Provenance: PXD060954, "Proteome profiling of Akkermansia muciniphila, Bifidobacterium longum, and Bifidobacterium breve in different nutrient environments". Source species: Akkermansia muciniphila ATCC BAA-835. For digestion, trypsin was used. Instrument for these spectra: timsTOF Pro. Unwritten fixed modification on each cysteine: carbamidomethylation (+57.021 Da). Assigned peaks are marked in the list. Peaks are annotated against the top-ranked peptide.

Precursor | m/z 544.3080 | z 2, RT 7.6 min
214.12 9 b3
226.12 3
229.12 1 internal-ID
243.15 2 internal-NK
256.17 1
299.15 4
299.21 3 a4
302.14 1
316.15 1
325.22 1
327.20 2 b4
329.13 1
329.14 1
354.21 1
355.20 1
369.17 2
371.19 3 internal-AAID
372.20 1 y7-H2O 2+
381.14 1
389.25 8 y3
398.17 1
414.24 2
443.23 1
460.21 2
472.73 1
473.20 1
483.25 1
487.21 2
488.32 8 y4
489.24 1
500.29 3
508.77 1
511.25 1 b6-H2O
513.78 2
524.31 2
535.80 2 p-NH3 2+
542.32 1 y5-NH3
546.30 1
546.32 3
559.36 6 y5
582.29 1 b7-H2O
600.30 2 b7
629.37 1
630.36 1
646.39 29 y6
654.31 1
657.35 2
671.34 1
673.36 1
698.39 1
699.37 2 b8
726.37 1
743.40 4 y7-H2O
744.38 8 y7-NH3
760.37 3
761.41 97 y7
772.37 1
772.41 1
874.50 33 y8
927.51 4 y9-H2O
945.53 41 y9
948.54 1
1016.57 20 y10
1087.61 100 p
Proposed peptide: AAAIDSAVNKK
Estimated probability: 0.99
Modified residues: none
Calculated mass: 1086.6033 Da
Precursor mass error: -1.7 ppm
Matched intensity: 86%
Cleavages seen: 8 of 10
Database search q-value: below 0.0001
Source protein: Efflux transporter, RND family, MFP subunit (Amuc_2029, B2UP68)
Species: Akkermansia muciniphila
Observed mass: 1086.601 Da